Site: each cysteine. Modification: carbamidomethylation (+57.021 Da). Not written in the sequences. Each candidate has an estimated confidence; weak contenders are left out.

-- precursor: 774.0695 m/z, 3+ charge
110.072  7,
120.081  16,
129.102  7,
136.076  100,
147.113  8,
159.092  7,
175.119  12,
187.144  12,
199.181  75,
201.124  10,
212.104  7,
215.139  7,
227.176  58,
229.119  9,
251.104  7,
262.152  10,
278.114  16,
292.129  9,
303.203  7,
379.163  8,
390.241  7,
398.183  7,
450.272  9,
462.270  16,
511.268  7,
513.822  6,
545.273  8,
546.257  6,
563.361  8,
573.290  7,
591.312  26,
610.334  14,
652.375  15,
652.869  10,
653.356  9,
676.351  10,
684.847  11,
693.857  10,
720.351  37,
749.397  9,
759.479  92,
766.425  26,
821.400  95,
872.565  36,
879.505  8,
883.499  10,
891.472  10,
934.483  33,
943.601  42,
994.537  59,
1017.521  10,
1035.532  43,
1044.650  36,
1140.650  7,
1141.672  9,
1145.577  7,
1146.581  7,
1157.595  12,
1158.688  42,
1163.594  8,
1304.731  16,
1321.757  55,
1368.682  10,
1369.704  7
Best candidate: LPWNVGVLDYQTLTEETVSR [99%]
Monoisotopic mass: 2319.1747 Da | Precursor mass error: +5.2 ppm | Backbone bonds with an ion: 14 of 19 | Protein match: Complement component C9 (LOC118284495, A0A8D3D4C1) | Taxon: Scophthalmus maximus | Order not shown by the fragments: L1-N4, G6-V7, T17-V18
Fragment annotation: 136.076 = imm. Y; 159.092 = imm. W; 175.119 = y1; 187.144 = TL-CO internal; 201.124 = TV internal; 215.139 = TL internal; 229.119 = LD internal; 262.152 = y2; 292.129 = YQ internal; 398.183 = PWN internal; 462.270 = y4; 511.268 = b4; 591.312 = y5; 610.334 = b5; 720.351 = y6; 749.397 = b7-NH3; 766.425 = b7; 821.400 = y7; 879.505 = b8; 934.483 = y8; 994.537 = b9; 1017.521 = y9-H2O; 1035.532 = y9; 1145.577 = y10-H2O; 1146.581 = y10-H2O isotope; 1157.595 = b10; 1163.594 = y10; 1368.682 = b12-H2O

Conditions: Derived from Scophthalmus maximus. Conditions of this sample: material: liver lipid droplets; time: 48 hours post-injection; treatment: PBS injection (control). Digestion of the proteins employed trypsin. Spectra from Q Exactive HF, fragmentation method HCD.